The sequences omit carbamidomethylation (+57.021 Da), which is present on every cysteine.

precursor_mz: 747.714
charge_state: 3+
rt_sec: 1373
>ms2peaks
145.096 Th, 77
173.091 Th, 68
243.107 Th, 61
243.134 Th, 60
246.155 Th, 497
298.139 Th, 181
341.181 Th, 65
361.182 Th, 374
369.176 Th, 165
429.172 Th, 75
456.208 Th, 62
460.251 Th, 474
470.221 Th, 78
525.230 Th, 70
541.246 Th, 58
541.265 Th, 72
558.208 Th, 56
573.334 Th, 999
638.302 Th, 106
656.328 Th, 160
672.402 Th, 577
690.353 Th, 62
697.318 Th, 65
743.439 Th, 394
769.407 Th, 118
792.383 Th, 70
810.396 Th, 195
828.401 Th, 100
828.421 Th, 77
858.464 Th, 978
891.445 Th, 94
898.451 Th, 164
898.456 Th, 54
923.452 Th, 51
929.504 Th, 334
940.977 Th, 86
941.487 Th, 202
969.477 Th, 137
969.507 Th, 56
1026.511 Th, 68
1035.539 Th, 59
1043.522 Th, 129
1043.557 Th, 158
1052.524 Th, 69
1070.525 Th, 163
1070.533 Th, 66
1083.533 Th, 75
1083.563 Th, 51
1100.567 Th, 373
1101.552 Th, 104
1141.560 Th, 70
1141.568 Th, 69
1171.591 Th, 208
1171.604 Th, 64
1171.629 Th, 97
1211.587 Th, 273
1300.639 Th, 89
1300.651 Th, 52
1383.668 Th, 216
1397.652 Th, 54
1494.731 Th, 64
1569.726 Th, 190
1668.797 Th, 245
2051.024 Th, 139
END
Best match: TAPAEASSLLEAGNADAVLVDAR 0.99
PTMs: none
Share of listed intensity explained: 75%
Backbone bonds with an ion: 17 of 22
Order taken from the database: T1-A2, P3-A4, S7-L9, A22-R23
Assigned peaks:
* 145.10 = a2
* 173.09 = b2
* 243.11 = AGN internal
* 243.13 = LE internal
* 246.16 = y2
* 298.14 = PAE internal
* 341.18 = b4
* 361.18 = y3
* 369.18 = APAE internal
* 456.21 = PAEAS internal
* 460.25 = y4
* 470.22 = b5
* 541.27 = b6
* 573.33 = y5
* 672.40 = y6
* 690.35 = y21+++
* 697.32 = b8-H2O
* 743.44 = y7
* 810.40 = b9-H2O
* 828.40 = b9
* 858.46 = y8
* 929.50 = y9
* 941.49 = b10
* 1026.51 = y10-NH3
* 1043.56 = y10
* 1052.52 = b11-H2O
* 1070.53 = b11
* 1083.53 = y11-NH3
* 1100.57 = y11
* 1101.55 = y11 iso1
* 1141.57 = b12
* 1171.60 = y12
* 1300.65 = y13
* 1383.67 = b15
* 1569.73 = b17
* 1668.80 = b18
* 2051.02 = y21-H2O

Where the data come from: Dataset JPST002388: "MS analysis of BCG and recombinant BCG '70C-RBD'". Recorded for this sample: organism: Mycobacterium bovis BCG; medium: Sauton medium; extract: SDS-PAGE gel band, in-gel trypsin digest. Digestion enzyme: trypsin. Instrument: TripleTOF 5600.